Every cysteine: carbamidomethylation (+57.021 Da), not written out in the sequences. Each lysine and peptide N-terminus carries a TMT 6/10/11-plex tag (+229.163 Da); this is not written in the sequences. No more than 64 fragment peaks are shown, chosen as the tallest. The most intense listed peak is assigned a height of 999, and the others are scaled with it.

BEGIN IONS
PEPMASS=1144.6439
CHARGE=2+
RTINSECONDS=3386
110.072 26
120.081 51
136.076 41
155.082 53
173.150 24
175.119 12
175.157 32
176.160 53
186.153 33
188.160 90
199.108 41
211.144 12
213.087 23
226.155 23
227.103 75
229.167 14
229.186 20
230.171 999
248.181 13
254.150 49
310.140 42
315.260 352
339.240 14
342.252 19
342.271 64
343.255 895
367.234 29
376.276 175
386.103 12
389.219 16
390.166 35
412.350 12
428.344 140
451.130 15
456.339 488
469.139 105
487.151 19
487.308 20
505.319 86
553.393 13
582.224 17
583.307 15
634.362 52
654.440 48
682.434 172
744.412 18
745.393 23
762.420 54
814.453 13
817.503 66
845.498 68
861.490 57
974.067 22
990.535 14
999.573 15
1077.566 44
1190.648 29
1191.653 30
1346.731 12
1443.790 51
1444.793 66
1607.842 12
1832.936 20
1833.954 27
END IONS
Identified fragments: y1 +K (376.276); y2 +E (505.319); y3 +E (634.362); y4 +Q (762.420); y5 +V (861.490); y6 +E (990.535); y7 +S (1077.566); y8 +L (1190.648); y10 +GV (1346.731); y11 +P (1443.790); y14 +PEY (1832.936); b1 +L (343.255); b2 +L (456.339); b3 +P (553.393); b4 +E (682.434); b5 +Y (845.498); b7 +PG (999.573); y2-H2O (487.308); y4-H2O (744.412); y4-NH3 (745.393); a1 (315.260); a2 (428.344); a4 (654.440); a5 (817.503); internal-PG (155.082); internal-PE-CO (199.108); internal-LP (211.144); internal-PE (227.103); internal-PGV (254.150); internal-PGVL (367.234); internal-PEY (390.166); internal-PGVLSE (583.307); imm Y (136.076); tag ion (230.171); y8 isotope (1191.653); y11 isotope (1444.793); y14 isotope (1833.954)
Best hit: LLPEYPGVLSEVQEEK (0.99)
Molecular formula: C99[13C]8H172N20[15N]2O32
Calculated monoisotopic mass: 2287.2717 Da
Explained intensity: 85%
Cleavages seen: 15 of 15
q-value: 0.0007
Protein: Dihydrofolate reductase (Dhfr, P00375)
Location: 159-174
Precursor neutral mass: 2287.273 Da

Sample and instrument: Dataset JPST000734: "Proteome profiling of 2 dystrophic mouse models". Species of origin: Mus musculus. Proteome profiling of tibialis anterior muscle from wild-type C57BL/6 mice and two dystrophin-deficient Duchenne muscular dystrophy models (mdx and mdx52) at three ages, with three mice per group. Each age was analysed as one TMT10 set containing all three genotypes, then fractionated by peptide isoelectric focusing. Sample conditions: strain: C57BL/6 background; material: tibialis anterior muscle; health: mixed: healthy and Duchenne muscular dystrophy models; multiplexed genotypes: wild type, mdx, mdx52 (3 mice each); fraction: IEF fraction 29. Enzyme used for proteolysis: trypsin. Setup: Q Exactive, HCD.